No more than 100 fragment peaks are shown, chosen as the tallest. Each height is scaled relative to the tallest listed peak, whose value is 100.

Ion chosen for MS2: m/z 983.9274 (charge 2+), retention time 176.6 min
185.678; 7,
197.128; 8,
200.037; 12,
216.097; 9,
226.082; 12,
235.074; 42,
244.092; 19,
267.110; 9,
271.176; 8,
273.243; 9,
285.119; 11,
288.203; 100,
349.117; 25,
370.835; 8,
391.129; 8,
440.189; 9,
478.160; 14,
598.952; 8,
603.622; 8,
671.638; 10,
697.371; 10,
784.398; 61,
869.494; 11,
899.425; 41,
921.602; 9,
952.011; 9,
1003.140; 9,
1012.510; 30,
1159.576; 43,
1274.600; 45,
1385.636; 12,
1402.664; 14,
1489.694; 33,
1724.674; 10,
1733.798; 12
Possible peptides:
  SM[+15.9949]NESQDFLDSFFDLR, probability 99%
Monoisotopic mass: 1965.8415 Da
Explained intensity: 79%
Bonds covered: 11 of 15
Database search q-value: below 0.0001
Species: Chlorobaculum tepidum
Measured neutral mass: 1965.840 Da
Order not fixed by the main ion series: S1-M2, F12-D14, L15-R16
Assigned peaks: y2 (288.203); y5 (697.371); y6 (784.398); y7 (899.425); y8 (1012.510); y9 (1159.576); y10 (1274.600); y11 (1402.664); y12 (1489.694); b2 (235.074); b3 (349.117); b4 (478.160); y2-NH3 (271.176); y11-NH3 (1385.636); b3-CH4SO (285.119); int(SQ) (216.097); int(NE-H2O) (226.082); int(NE) (244.092); int(M[+15.9949]NE) (391.129)

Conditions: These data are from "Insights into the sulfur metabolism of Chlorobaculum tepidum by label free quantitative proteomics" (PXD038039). Taxonomy: Chlorobaculum tepidum TLS. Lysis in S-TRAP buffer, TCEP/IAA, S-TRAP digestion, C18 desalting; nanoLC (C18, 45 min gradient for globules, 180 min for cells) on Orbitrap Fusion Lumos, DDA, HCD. Recorded for this sample: material: whole cell lysate; time: 40 hours post incubation. The digest was prepared with trypsin. Fragmentation technique: HCD.